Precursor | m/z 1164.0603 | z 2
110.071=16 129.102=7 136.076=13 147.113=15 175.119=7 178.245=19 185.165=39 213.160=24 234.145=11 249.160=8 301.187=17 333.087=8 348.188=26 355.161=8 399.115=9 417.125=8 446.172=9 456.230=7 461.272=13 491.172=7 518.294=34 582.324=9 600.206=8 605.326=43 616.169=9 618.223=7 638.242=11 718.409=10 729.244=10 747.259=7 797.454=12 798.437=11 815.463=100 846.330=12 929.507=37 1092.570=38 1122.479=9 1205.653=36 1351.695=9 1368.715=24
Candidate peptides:
* IVEGDDGC[Carbamidomethyl]LYIYNPLSGLNSK: near certain, 99%
Molecular formula: C102H159N25O35S; Error: -3.9 ppm; Bonds covered: 14 of 20; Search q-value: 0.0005; Residues whose order the peaks leave open: I1-V2, E3-C8
Explained peaks: {"y1": 147.113, "y2": 234.145, "y3": 348.188, "y4": 461.272, "y5": 518.294, "y6": 605.326, "y7": 718.409, "y8": 815.463, "y9": 929.507, "y10": 1092.570, "y11": 1205.653, "y12": 1368.715, "b2": 213.160, "b8": 846.330, "b10": 1122.479, "y1-H2O": 129.102, "y8-H2O": 797.454, "y8-NH3": 798.437, "y12-NH3": 1351.695, "a2": 185.165, "int DGC[Carbamidomethyl]": 333.087, "int EGDD": 417.125, "int DGC[Carbamidomethyl]L": 446.172, "int PLSGLN": 582.324, "immonium Y": 136.076}

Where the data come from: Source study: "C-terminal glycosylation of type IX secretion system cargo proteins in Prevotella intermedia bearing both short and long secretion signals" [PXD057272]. This one is from Prevotella intermedia ATCC 25611 = DSM 20706. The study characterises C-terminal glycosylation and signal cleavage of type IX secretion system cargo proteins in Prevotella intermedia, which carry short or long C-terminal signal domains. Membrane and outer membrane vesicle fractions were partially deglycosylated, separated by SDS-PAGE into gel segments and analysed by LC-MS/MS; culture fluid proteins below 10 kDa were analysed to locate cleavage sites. Conditions of this sample: strain: ATCC 25611; medium: brain-heart infusion and tryptic soy broth with hemin, vitamin K and cysteine; time: 24 h growth. Digestion: trypsin. Measured on Orbitrap Fusion Lumos.